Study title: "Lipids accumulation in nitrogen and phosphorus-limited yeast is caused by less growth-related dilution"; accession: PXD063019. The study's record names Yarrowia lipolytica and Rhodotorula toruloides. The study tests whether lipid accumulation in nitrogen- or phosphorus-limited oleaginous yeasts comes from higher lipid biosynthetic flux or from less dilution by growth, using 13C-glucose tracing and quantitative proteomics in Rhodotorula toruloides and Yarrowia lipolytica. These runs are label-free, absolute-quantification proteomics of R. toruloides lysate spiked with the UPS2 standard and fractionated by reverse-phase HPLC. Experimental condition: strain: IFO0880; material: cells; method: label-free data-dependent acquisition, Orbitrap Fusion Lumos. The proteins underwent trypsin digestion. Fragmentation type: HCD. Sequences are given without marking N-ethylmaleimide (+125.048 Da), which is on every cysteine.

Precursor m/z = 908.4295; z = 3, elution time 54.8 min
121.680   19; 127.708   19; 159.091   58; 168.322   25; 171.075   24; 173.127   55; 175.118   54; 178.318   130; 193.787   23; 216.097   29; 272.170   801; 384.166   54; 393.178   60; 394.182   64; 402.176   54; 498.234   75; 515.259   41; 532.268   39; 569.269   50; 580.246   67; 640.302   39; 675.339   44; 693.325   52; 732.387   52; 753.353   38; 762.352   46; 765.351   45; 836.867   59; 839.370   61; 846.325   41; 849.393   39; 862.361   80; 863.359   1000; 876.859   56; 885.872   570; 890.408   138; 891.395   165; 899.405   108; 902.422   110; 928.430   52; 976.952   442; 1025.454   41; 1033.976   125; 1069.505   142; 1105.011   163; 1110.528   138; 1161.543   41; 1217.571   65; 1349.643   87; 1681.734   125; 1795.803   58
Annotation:
y1 +R	175.118
y2 +P	272.170
y10	1110.528
y13 +PAA	1349.643
y13^2	675.339
y15^2 +SS	762.352
y17^2 +SS	849.393
y19^2 +SA	928.430
y20^2 +P	976.952
y21^2 +N	1033.976
y22^2 +A	1069.505
y23^2 +A	1105.011
y24^2 +L	1161.543
b2 +QS	216.097
b3 +W	402.176
b4 +L	515.259
y21-NH3^2	1025.454
b3-H2O	384.166
b4-NH3	498.234
b5-NH3	569.269
b6-NH3	640.302
precursor-H2O^3	902.422
imm(W)	159.091
Peptide matches: {"QSWLAANPSASSSSPAAPHSFPASDPR": 0.99}
Precursor mass error: -2.5 ppm; Cleavages seen: 13 of 26; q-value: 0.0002; Source protein: Holocytochrome c-type synthase (FGENESH: predicted gene_11.126, A0A0K3CJF0); Residues: 30-56; Taxon: Rhodotorula toruloides; Neutral mass: 2722.267 Da; Stretches of unproven order: Q1-S2, S9-A10, P15-A17, P18-D25